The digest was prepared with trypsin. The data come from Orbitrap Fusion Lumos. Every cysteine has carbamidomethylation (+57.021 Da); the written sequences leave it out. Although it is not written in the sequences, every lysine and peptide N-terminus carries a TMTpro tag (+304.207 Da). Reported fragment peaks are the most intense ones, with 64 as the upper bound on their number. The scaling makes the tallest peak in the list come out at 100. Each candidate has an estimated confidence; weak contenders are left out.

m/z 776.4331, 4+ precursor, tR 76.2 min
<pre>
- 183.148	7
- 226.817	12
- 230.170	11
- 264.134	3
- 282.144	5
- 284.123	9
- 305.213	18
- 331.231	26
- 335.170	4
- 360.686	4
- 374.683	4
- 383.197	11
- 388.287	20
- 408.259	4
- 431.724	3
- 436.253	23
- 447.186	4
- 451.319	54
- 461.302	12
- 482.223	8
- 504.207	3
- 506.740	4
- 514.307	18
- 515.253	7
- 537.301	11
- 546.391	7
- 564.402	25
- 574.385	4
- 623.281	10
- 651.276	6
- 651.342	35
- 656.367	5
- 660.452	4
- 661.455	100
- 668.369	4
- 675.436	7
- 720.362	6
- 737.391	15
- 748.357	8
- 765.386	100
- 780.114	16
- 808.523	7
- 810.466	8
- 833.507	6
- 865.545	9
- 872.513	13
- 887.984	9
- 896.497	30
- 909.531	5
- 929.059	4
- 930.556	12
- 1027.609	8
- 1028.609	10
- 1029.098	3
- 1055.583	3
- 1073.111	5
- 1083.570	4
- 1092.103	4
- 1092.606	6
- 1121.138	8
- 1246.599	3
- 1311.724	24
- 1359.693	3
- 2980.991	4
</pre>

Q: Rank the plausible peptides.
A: MTNNPPSAQ[Deamidated]IKPGEYGFPLK - high, 95%

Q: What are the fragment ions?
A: 661.455 [y3] | 765.386 [b4] | 451.319 [y1] | 651.342 [b3] | 896.497 [b11++] | 331.231 [y3++] | 564.402 [y2] | 1311.724 [y9] | 436.253 [b1] | 305.213 [cleaved tag] | 780.114 [y16+++] | 737.391 [a4] | 872.513 [y10++] | 930.556 [internal PSAQ[Deamidated]IK] | 537.301 [b2] | 1028.609 [y6] | 887.984 [b11-NH3++] | 284.123 [internal PGE] | 865.545 [y5] | 482.223 [internal PPSAQ[Deamidated]] | 1121.138 [y15++] | 748.357 [b4-NH3] | 675.436 [internal Q[Deamidated]IK] | 808.523 [y4] | 546.391 [y2-H2O] | 651.276 [internal PGEYGF] | 656.367 [y9++] | 282.144 [internal PPS] | 447.186 [internal PGEY] | 408.259 [a1] | 929.059 [y11++] | 1359.693 [b10] | 264.134 [internal PPS-H2O] | 1029.098 [y13++] | 1246.599 [b9] | 504.207 [internal PGEYG]

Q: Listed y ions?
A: y1, y2, y3, y4, y5, y6, y9, y10, y11, y13, y15 and y16.

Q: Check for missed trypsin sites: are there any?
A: It has none.

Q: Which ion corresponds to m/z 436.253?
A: m/z 436.253 is assigned as b1, that is, the first residue (M), charge 1+.